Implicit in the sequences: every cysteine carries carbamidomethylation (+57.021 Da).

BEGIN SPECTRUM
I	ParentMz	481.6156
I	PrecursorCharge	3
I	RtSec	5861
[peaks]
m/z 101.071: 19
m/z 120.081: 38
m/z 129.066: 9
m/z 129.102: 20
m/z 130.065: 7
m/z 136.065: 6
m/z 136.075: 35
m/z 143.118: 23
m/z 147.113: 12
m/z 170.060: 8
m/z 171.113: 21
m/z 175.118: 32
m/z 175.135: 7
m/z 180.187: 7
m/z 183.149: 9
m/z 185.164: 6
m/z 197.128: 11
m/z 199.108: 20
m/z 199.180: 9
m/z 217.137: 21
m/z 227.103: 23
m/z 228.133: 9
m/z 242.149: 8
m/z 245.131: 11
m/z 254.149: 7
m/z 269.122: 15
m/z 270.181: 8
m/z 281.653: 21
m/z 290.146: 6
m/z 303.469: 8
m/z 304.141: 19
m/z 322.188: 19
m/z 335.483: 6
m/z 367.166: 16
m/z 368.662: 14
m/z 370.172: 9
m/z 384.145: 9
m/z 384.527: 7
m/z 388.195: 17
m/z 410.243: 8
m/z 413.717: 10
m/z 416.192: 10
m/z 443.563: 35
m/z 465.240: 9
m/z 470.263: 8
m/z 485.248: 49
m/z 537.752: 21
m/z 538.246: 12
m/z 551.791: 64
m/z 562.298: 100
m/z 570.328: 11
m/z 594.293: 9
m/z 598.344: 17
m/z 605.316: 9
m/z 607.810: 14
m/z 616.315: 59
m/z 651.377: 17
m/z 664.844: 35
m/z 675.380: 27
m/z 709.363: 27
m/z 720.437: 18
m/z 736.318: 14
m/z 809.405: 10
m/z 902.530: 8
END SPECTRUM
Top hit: VAVATVGAVLPGNFK
Est. probability: 0.90
Chemical formula: C67H111N17O18; Calculated monoisotopic mass: 1441.8293 Da; Precursor mass error: -3.0 ppm; Intensity explained: 29%; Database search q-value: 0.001; Protein: Phenylalanine--tRNA ligase beta subunit (pheT, A0ABM5LZQ7); Residues: 91-105; Organism: Bacillus atrophaeus; Measured neutral mass: 1441.825 Da
Labelled peaks: {"y1": 147.11, "y4": 465.24, "y5": 562.30, "y5++": 281.65, "y6": 675.38, "b2": 171.11, "b3": 270.18, "y1-H2O": 129.10, "b8-H2O": 651.38, "a2": 143.12, "int VGA": 228.13, "int AVA": 242.15, "int PGN": 269.12, "int PGNF": 416.19, "immonium F": 120.08}

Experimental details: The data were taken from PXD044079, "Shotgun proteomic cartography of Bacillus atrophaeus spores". The sample comes from Bacillus atrophaeus ATCC 9372. The protein sample was treated with trypsin for digestion. The instrument in this experiment was Q Exactive HF.